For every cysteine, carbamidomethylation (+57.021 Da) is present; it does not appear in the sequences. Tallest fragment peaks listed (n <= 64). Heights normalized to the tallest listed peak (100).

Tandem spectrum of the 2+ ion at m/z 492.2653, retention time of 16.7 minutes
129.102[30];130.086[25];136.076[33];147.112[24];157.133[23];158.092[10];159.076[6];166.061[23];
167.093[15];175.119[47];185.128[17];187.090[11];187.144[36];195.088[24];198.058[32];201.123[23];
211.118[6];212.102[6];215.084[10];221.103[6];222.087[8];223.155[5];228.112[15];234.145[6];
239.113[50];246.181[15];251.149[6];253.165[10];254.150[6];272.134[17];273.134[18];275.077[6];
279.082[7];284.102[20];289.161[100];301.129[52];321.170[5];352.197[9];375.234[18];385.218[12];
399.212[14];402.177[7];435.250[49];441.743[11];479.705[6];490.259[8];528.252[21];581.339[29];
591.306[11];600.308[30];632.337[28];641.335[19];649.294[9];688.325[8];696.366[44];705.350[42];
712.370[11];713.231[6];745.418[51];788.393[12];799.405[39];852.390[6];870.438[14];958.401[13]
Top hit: LASALESHR (99%)
Molecular formula: C41H70N14O14 | Error: -3.6 ppm | Intensity explained: 18% | Backbone bonds with an ion: 7 of 8 | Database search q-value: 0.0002 | Source protein: Peroxisomal membrane protein 11C (Pex11g, Q6P6M5) | Protein positions: 7-15 | Organism: Mus musculus | Order not shown by the fragments: S7-H8
Ions assigned:
mz,ion
157.133,a2
158.092,y1-17
175.119,y1
185.128,b2
254.150,b3-18
321.170,y5^2
399.212,y3
528.252,y4
641.335,y5
712.370,y6
799.405,y7
870.438,y8
Apparently also in the isolation window: MM(ox)NTDLSR (2+, m/z 492.22): b2 279.082, y3 375.234, y4 490.259, y5 591.306, y6 705.350, y7 852.390

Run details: Sample from Mus musculus. Experimental condition: material: male germ cells; time: round spermatids; fraction: fraction 1. The proteins had been digested by trypsin. Peptides were fragmented with HCD and the spectra were recorded on Q Exactive HF.